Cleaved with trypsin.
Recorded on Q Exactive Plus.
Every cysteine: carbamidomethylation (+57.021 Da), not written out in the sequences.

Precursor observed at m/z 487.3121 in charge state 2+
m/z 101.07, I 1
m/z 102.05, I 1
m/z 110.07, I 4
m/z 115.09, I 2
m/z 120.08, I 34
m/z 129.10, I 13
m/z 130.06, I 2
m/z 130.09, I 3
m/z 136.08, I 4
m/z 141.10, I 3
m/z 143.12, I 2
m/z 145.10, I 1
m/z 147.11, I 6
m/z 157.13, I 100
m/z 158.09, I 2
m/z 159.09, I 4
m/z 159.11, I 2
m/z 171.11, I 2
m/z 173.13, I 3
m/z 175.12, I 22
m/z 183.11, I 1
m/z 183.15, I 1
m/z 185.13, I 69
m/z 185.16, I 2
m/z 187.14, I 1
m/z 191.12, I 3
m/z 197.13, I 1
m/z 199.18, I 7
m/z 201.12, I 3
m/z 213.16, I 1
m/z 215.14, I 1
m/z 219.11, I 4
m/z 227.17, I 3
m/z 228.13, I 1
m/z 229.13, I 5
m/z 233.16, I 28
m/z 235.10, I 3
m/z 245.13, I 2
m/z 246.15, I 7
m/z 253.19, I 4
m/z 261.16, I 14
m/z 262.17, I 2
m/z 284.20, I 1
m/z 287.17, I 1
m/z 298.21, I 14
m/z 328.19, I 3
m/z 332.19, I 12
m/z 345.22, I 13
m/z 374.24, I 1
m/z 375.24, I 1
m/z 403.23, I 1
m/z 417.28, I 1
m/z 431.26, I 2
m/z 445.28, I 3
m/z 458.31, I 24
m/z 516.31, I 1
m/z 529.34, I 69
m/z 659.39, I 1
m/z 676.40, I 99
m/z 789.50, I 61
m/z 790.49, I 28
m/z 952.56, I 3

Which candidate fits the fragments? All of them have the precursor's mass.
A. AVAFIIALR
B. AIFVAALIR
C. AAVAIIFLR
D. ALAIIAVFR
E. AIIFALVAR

Answer: E (AIIFALVAR).

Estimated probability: 0.99
Annotation: Imm-F at 120.08; VA-CO internal at 143.12; a2 at 157.13; y1-NH3 at 158.09; VA internal at 171.11; y1 at 175.12; b2 at 185.13; FA-CO internal at 191.12; II-CO internal at 199.18; LV internal at 213.16; FA internal at 219.11; II internal at 227.17; y2-NH3 at 229.13; IF-CO internal at 233.16; y2 at 246.15; IF internal at 261.16; ALV internal at 284.20; b3 at 298.21; y3-NH3 at 328.19; IFA internal at 332.19; y3 at 345.22; IIF internal at 374.24; a4 at 417.28; b4 at 445.28; y4 at 458.31; b5 at 516.31; y5 at 529.34; y6-NH3 at 659.39; y6 at 676.40; y7 at 789.50